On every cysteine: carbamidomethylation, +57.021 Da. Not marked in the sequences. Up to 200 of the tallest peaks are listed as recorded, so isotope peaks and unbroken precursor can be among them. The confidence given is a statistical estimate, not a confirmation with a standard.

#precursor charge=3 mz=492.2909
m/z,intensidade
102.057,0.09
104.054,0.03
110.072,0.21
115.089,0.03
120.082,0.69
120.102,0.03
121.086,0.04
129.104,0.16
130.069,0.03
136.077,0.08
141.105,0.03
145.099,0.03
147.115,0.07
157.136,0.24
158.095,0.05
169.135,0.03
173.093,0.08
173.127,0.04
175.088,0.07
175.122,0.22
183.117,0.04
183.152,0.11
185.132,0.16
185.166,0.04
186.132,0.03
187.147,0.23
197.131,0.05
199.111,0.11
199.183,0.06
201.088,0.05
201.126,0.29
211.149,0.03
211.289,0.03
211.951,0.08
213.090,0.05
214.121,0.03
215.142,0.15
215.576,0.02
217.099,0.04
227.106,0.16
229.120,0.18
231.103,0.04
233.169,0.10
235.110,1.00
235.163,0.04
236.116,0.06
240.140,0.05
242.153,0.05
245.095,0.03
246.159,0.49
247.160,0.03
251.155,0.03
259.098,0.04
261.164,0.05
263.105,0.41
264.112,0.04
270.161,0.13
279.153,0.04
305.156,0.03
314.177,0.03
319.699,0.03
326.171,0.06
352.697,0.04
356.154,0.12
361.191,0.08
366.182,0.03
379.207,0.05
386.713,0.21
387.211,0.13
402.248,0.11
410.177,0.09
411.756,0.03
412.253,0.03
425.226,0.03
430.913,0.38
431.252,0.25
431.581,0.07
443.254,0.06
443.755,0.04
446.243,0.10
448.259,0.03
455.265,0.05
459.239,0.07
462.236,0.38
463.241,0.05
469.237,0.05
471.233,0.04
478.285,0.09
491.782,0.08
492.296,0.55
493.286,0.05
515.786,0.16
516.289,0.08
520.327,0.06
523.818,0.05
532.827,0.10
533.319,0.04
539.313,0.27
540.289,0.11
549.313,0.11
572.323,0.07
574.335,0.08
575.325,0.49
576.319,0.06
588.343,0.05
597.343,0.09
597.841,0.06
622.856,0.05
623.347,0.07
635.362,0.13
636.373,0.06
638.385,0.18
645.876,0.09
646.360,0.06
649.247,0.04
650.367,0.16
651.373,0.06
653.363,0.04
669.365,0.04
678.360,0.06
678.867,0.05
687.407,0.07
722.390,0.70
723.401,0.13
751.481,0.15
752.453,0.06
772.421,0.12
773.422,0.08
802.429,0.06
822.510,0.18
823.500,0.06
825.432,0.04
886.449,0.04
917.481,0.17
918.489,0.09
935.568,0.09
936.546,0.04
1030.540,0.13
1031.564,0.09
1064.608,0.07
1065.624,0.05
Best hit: IAPEELALVHNLR
Probability: 98%
Chemical formula: C66H111N19O19
Theoretical neutral mass: 1473.8304 Da
Precursor mass error: +13.9 ppm
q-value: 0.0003
Neutral mass: 1473.851 Da
Termini: one end was not made by the enzyme
Peak assignments:
E immonium	102.057
H immonium	110.072
a2	157.136
y1-NH3	158.095
y1	175.122
b2	185.132
y4++	270.161
y5++	319.699
y3	402.248
y7++	411.756
y9-H2O++	523.818
y9++	532.827
y4	539.313
y10-H2O++	588.343
y10++	597.343
y10++ M+1	597.841
b6-H2O	635.362
y5	638.385
y11++	645.876
b6	653.363
y6	751.481
y7	822.510
b9	936.546

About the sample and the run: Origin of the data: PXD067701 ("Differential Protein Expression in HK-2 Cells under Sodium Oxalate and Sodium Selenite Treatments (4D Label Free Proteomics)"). Taxonomy: Homo sapiens. The protein sample was treated with trypsin for digestion. MS/MS on Q Exactive, fragmentation by HCD.